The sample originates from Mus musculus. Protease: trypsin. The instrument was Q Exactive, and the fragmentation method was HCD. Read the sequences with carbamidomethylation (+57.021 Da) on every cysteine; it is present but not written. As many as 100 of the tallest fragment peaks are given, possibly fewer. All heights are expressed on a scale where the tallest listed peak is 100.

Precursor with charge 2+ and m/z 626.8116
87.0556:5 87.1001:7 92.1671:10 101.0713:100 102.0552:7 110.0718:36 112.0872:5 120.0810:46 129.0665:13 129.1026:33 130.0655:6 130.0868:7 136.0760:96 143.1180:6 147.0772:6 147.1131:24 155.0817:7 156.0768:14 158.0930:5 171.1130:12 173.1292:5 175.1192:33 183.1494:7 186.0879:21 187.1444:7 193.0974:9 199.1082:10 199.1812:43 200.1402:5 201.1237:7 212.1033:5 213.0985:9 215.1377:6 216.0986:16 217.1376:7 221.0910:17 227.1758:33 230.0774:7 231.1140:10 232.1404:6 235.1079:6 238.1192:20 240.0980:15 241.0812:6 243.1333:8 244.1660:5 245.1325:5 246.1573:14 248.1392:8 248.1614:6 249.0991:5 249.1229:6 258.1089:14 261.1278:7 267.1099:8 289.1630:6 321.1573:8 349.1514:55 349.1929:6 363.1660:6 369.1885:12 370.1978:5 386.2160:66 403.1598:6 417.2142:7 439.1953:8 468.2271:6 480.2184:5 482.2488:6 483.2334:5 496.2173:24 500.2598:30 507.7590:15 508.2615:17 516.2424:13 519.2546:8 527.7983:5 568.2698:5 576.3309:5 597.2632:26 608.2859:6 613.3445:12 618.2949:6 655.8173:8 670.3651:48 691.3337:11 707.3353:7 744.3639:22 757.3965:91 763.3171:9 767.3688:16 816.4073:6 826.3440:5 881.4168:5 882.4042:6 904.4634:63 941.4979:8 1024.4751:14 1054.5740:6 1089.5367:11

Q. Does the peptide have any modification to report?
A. Modifications to report: none.

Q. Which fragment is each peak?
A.
* 175.12 = y1
* 232.14 = y2
* 289.16 = y3
* 386.22 = y4
* 500.26 = y5
* 613.34 = y6
* 670.37 = y7
* 757.40 = y8
* 904.46 = y9
* 1089.54 = y11
* 221.09 = b2
* 349.15 = b3
* 496.22 = b4
* 158.09 = y1-NH3
* 369.19 = y4-NH3
* 483.23 = y5-NH3
* 370.20 = y8-H2O^2
* 507.76 = y10-H2O^2
* 193.10 = a2
* 321.16 = a3
* 468.23 = a4
* 618.29 = parent-NH3^2
* 143.12 = int(GL-CO)
* 155.08 = int(PG)
* 171.11 = int(GL)
* 186.09 = int(GQ)
* 212.10 = int(NP)
* 235.11 = int(FS)
* 363.17 = int(QFS)
* 87.06 = imm(N)
* 101.07 = imm(Q)
* 112.09 = imm(R-NH3)
* 120.08 = imm(F)
* 136.08 = imm(Y)
* 508.26 = y10-H2O^2 isotope

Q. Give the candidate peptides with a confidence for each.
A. YGQFSGLNPGGR - very high

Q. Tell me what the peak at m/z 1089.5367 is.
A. The peak at m/z 1089.5367 belongs to y11, i.e. the last 11 residues (GQFSGLNPGGR), charge 1+.

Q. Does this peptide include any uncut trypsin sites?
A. No, none.

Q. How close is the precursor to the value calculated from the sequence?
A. Error +7.2 ppm vs. calculated m/z 626.8071.

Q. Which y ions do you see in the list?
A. y1, y2, y3, y4, y5, y6, y7, y8, y9 and y11.